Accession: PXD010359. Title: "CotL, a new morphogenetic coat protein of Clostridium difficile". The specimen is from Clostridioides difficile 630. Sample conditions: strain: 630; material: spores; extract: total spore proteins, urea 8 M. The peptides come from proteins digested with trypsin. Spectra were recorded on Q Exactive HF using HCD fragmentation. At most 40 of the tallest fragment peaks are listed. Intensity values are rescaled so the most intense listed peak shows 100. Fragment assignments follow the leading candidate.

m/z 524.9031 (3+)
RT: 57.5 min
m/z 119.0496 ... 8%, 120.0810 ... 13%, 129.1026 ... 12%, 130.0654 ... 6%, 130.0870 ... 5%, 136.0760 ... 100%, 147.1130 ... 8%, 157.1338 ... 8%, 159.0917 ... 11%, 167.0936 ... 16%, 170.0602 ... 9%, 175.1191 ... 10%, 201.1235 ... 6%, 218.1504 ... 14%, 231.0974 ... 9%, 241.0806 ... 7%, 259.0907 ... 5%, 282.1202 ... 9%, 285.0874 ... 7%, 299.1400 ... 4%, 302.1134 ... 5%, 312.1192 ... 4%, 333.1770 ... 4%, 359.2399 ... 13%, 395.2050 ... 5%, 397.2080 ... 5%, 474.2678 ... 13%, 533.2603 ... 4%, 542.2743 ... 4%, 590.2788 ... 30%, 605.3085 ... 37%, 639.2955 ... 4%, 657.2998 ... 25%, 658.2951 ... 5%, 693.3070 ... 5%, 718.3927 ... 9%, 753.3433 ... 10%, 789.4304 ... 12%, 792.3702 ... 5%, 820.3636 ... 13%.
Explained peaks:
- y(1)+ +K, 147.1130
- y(2)+ +A, 218.1504
- y(3)+ +D, 333.1770
- y(3)++, 167.0936
- y(5)+ +AE, 533.2603
- y(6)+ +G, 590.2788
- y(7)+ +Y, 753.3433
- b(2)+ +H(cam)S, 282.1202
- b(3)+ +L, 395.2050
- b(4)+ +F, 542.2743
- b(5)+ +D, 657.2998
- b(6)+ +Y, 820.3636
- y(1)-H2O+, 129.1026
- y(1)-NH3+, 130.0870
- y(2)-NH3+, 201.1235
- b(5)-H2O+, 639.2955
- a(6)+, 792.3702
- F immonium, 120.0810
- Y immonium, 136.0760
Leading candidate: H(cam)SLFDYYGAEDAK (low) or (cam)-HSLFDYYGAEDAK (very low)
The peaks do not settle the modification site.
Measured neutral mass: 1571.687 Da